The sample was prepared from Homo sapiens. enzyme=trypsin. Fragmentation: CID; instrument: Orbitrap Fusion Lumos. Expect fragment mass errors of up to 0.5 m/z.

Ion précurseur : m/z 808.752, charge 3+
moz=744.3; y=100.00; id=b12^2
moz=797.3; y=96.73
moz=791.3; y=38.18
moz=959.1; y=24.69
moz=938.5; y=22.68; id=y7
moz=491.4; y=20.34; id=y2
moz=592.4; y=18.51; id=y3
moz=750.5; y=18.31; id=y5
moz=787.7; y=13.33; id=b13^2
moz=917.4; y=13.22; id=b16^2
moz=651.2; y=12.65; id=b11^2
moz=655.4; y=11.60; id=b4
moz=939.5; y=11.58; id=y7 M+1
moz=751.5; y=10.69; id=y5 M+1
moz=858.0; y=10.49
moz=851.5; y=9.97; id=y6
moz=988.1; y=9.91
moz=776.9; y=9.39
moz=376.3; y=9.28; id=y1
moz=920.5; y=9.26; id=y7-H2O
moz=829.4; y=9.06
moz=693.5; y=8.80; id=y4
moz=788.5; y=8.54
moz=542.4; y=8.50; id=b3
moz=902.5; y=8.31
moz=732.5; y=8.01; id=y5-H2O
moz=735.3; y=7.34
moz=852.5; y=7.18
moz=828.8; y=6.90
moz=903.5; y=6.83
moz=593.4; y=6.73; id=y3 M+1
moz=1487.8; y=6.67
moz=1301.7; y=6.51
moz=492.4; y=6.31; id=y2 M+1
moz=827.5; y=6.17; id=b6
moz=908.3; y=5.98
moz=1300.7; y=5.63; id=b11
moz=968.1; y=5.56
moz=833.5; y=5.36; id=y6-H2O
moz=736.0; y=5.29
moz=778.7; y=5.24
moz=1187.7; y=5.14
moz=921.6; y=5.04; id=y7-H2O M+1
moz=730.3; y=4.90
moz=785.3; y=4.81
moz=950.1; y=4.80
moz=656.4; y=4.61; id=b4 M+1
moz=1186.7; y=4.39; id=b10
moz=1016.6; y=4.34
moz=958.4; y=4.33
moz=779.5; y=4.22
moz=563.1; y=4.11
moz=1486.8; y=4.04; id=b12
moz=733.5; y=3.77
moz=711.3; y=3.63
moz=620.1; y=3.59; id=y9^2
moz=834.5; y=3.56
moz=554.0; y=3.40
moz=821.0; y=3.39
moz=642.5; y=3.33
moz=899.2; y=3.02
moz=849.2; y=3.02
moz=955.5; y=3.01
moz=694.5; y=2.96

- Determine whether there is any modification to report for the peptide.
  Yes. Modification(s): a TMT 6/10/11-plex tag on the N-terminus and a TMT 6/10/11-plex tag on K19.

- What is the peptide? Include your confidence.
  (+229.16)-QALLGDSGSQNWSTGTTDK(+229.16) (99%)